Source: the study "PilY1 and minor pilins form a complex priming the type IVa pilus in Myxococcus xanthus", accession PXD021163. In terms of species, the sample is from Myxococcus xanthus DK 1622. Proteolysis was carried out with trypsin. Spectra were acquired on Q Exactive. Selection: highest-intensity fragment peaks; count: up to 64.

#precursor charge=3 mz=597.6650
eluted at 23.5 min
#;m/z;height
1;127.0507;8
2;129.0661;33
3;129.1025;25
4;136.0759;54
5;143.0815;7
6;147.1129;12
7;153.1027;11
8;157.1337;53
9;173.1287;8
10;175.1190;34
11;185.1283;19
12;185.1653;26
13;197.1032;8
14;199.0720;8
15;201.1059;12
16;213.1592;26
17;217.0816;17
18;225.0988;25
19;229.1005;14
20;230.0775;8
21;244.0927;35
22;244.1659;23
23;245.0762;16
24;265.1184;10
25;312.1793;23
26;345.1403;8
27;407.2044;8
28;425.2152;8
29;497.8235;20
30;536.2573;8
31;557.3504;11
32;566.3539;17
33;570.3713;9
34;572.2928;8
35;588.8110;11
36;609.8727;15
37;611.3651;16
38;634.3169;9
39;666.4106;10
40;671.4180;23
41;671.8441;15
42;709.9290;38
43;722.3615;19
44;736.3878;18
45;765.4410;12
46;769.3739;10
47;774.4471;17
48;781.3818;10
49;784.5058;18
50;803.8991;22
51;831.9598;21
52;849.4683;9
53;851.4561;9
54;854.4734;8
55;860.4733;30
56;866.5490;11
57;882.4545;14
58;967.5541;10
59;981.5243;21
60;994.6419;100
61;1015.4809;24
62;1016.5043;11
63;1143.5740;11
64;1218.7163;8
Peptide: AGDESLSHPLLTARPVK
Confidence: 99%
Modifications: none
Formula: C78H131N23O25
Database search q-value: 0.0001
Taxon: Myxococcus xanthus
Measured neutral mass: 1789.973 Da
Stretches of unproven order: P9-L10, A13-V16
Fragment ions: [(129.0661, "b2+"), (129.1025, "y1-H2O+"), (147.1129, "y1+"), (244.0927, "b3+"), (425.2152, "internal-SLSH"), (497.8235, "y9++"), (557.3504, "y10-H2O++"), (566.3539, "y10++"), (570.3713, "y5+"), (609.8727, "y11++"), (666.4106, "y12++"), (671.4180, "y6+"), (709.9290, "y13++"), (765.4410, "y14-H2O++"), (774.4471, "y14++"), (784.5058, "y7+"), (831.9598, "y15++"), (860.4733, "y16++"), (994.6419, "y9+")]
Probable co-eluting peptide: ALYTAQKSFFSEKDR, charge 3, m/z 597.64; its peaks: y1+ 175.1190, b2+ 185.1283, y5+ 634.3169, y6+ 781.3818, y8+ 1015.4809, y9+ 1143.5740